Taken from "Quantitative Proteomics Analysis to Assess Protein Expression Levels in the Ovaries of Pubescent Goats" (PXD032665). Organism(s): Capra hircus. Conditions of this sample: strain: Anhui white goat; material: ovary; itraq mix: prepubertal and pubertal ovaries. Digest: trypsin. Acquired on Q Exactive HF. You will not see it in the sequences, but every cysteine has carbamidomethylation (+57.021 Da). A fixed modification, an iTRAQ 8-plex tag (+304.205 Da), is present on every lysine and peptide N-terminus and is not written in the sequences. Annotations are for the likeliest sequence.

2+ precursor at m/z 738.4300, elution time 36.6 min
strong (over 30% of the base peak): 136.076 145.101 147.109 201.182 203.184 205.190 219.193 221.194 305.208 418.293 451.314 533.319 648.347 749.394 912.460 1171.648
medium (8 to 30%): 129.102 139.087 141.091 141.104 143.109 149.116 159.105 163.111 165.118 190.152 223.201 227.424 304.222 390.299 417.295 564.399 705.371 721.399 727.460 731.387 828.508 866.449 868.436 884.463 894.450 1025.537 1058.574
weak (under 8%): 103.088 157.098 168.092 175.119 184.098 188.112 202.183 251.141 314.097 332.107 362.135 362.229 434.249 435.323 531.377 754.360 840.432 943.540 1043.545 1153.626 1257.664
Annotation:
136.076  imm Y
305.208  cleaved tag
314.097  internal DDT-H2O
332.107  internal DDT
390.299  a1+
418.293  b1+
451.314  y1+
533.319  b2+
564.399  y2+
648.347  b3+
721.399  a4+
727.460  y3+
731.387  b4-H2O+
749.394  b4+
828.508  y4+
884.463  a5+
894.450  b5-H2O+
912.460  b5+
943.540  y5+
1025.537  b6+
Peptide: LDDTYIK
Probability: 99%
PTMs: only the fixed ones | Theoretical neutral mass: 1474.8493 Da | Precursor mass error: -2.6 ppm | Matched intensity: 39% | Cleavages seen: 6 of 6 | From protein: DnaJ homolog subfamily C member 7 (DNAJC7, A0A8C2R487) | Residues: 323-329 | Protein's organism: Capra hircus | Measured neutral mass: 1474.845 Da